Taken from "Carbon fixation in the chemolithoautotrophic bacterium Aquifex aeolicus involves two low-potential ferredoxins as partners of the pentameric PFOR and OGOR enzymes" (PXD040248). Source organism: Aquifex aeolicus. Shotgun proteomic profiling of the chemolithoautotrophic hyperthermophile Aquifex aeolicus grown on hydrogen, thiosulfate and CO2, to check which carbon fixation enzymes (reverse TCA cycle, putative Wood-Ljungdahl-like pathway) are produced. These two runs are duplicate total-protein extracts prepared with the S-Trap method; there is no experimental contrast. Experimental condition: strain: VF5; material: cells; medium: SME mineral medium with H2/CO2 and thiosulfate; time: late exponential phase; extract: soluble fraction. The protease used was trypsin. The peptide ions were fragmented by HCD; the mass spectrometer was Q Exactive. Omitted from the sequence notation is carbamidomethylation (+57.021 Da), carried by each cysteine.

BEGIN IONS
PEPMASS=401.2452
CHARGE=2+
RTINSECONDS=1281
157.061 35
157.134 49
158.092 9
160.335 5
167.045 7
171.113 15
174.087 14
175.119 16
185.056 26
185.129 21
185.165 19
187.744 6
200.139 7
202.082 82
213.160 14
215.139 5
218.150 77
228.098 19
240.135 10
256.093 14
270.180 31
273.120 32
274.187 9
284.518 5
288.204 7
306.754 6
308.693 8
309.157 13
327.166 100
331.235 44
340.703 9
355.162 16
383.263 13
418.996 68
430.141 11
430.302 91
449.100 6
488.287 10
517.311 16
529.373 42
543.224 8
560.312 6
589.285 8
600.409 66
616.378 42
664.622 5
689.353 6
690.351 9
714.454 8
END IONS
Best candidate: SNAVVIAK (firm)
Mods: none | Elemental formula: C35H64N10O11 | Monoisotopic mass: 800.4756 Da | Precursor error: +0.3 ppm | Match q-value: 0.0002 | From protein: Bifunctional purine biosynthesis protein PurH (purH, O67775) | Organism: Aquifex aeolicus | Neutral mass: 800.476 Da
Peak identities: 157.13 int IA-CO | 171.11 int AV | 174.09 a2 | 185.06 b2-NH3 | 185.13 int IA | 185.17 int VI-CO | 200.14 y2-H2O | 202.08 b2 | 213.16 int VI | 218.15 y2 | 256.09 b3-NH3 | 270.18 int AVV | 273.12 b3 | 331.24 y3 | 355.16 b4-NH3 | 383.26 int AVVI | 430.30 y4 | 529.37 y5 | 600.41 y6 | 714.45 y7